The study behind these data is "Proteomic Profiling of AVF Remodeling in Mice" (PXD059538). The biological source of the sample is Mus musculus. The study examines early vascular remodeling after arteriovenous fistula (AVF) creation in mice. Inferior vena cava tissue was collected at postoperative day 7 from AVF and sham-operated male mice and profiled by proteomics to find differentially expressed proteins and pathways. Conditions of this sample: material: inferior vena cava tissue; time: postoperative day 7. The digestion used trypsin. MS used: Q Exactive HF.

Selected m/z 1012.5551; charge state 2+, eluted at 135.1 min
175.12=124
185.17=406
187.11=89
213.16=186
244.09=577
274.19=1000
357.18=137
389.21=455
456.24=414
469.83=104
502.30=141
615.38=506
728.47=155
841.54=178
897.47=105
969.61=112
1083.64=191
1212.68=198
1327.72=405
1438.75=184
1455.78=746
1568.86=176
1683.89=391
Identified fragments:
- 175.12: y1
- 185.17: a2
- 213.16: b2
- 244.09: int(QD)
- 274.19: y2
- 357.18: int(IQD)
- 389.21: y3
- 456.24: b4
- 502.30: y4
- 615.38: y5
- 728.47: y6
- 841.54: y7
- 897.47: y15-H2O++
- 969.61: y8
- 1083.64: y9
- 1327.72: y11
- 1438.75: y12-NH3
- 1455.78: y12
- 1568.86: y13
- 1683.89: y14
Sequence: VIQDIQDENQLLLIDVR
Confidence: confident
Close rivals: none
PTMs: none | Monoisotopic mass: 2023.0950 Da | Protein match: Syntaxin-11 (Stx11, Q9D3G5) | Location: 47-63 | Residues whose order the peaks leave open: V1-I2, D7-E8